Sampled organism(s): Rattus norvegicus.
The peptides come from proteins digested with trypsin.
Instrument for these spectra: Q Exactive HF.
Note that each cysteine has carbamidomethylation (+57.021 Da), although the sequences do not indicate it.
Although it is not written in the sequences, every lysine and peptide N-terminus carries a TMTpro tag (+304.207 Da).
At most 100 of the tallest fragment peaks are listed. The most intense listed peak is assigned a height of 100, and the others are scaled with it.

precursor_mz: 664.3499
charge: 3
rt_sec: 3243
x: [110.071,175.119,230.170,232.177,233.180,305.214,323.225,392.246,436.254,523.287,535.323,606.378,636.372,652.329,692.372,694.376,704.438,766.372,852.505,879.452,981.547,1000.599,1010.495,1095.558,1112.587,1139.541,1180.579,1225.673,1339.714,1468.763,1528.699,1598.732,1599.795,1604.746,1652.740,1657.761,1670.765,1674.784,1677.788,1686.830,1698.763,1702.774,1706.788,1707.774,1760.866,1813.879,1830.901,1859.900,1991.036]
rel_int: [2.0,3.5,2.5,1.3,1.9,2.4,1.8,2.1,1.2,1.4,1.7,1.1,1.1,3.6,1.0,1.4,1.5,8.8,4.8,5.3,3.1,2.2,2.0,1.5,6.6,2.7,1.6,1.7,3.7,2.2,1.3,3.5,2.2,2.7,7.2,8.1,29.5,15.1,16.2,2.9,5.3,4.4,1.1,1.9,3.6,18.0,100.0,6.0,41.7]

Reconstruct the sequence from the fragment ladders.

Precursor (3+) at m/z 664.3499: neutral mass 1990.028 Da.

The y ions, taken from the C-terminus, build up from water plus a proton (19.018):
y1 175.119: +156.101 = R
y? 852.505: +677.386 = unidentified residues
y? 981.547: +129.042 = E
y? 1112.587: +131.040 = M
y? 1225.673: +113.086 = L/I
y? 1339.714: +114.041 = N
y? 1468.763: +129.049 = E
y? 1599.795: +131.032 = M
From the end of the y ladder to the whole peptide (MH+): 391.24 = S with the terminal +304.21

b-ion ladder, read starting at the N-terminus, from a single proton (1.007):
b1 392.246: +391.239 = S with the terminal +304.21
b2 523.287: +131.041 = M
b3 652.329: +129.042 = E
b4 766.372: +114.043 = N
b5 879.452: +113.080 = L/I
b6 1010.495: +131.043 = M
b7 1139.541: +129.046 = E

From these steps alone: SMENLME[gap 677.386]R. L is written for L/I.

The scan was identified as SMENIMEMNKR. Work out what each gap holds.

MNK(+304.21) accounts for the 677.386 gap (calc. 677.386).
Whole peptide: calculated 1990.030 Da, measured 1990.028.

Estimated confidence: 99%
Marked peaks: [(175.119, "y1+"), (305.214, "intact tag"), (392.246, "b1+"), (523.287, "b2+"), (652.329, "b3+"), (704.438, "y3-NH3+"), (766.372, "b4+"), (852.505, "y4+"), (879.452, "b5+"), (981.547, "y5+"), (1010.495, "b6+"), (1095.558, "y6-NH3+"), (1112.587, "y6+"), (1139.541, "b7+"), (1225.673, "y7+"), (1339.714, "y8+"), (1468.763, "y9+"), (1599.795, "y10+"), (1991.036, "parent+")]